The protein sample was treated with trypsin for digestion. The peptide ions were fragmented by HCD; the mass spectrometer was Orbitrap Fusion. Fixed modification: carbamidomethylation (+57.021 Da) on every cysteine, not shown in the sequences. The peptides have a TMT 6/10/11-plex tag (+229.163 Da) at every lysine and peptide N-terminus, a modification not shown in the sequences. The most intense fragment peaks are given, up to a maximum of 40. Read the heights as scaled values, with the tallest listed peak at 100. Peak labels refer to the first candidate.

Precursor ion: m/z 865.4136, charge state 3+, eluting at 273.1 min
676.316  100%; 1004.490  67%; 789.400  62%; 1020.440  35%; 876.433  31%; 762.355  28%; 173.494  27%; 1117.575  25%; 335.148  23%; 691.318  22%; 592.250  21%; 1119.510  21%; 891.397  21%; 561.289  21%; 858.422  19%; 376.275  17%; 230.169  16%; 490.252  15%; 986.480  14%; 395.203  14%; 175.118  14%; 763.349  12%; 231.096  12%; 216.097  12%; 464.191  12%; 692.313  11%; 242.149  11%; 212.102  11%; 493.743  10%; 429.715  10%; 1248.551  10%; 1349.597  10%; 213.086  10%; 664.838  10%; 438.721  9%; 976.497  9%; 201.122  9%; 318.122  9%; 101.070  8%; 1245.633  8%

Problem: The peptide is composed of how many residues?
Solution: 20 amino acid residues.

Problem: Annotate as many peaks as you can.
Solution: 175.118 -> y1 +R, 335.148 -> y2 +C, 464.191 -> y3 +E, 592.250 -> y4 +Q, 691.318 -> y5 +V, 762.355 -> y6 +A, 891.397 -> y7 +E, 1020.440 -> y8 +E, 1119.510 -> y9 +V, 1248.551 -> y10 +E, 1349.597 -> y11 +T, 490.252 -> b2 +ME, 561.289 -> b3 +A, 676.316 -> b4 +D, 789.400 -> b5 +L, 876.433 -> b6 +S, 1004.490 -> b7 +Q, 1117.575 -> b8 +L, 1245.633 -> b9 +Q, 318.122 -> y2-NH3, 858.422 -> b6-H2O, 986.480 -> b7-H2O, 976.497 -> a7, 201.122 -> internal LS, 213.086 -> internal TE-H2O, 216.097 -> internal SQ, 231.096 -> internal TE, 242.149 -> internal QL, 101.070 -> Imm-Q, 230.169 -> cleaved tag

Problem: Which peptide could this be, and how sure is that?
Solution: MEADLSQLQTEVEEAVQECR
Match confidence: 99%